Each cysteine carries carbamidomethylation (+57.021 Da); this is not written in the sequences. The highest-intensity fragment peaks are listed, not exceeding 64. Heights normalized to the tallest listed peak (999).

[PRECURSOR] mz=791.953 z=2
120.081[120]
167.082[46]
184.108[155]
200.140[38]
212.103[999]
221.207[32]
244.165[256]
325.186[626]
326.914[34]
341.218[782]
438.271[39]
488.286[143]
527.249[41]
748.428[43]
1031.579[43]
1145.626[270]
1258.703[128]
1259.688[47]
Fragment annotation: 244.17 [y2 +PK]; 341.22 [y3 +P]; 488.29 [y4 +F]; 748.43 [y6 +FI]; 1031.58 [y9 +PSV]; 1145.63 [y11 +GG]; 1258.70 [y12 +L]; 212.10 [b2 +PN]; 325.19 [b3 +L]; 438.27 [b4 +L]; 184.11 [a2]; 120.08 [F immonium]
Potential peptides:
- PNLLGGPSVFIFPPK | near certain, 99%
Modifications: none; Monoisotopic mass: 1581.8919 Da; Explained intensity: 94%; Cleavages seen: 8 of 14; Measured neutral mass: 1581.891 Da; Specificity: one end was not made by the enzyme

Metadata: The sample was sourced from Homo sapiens. The protease used was trypsin. Precursors were fragmented using HCD; instrument: Q Exactive.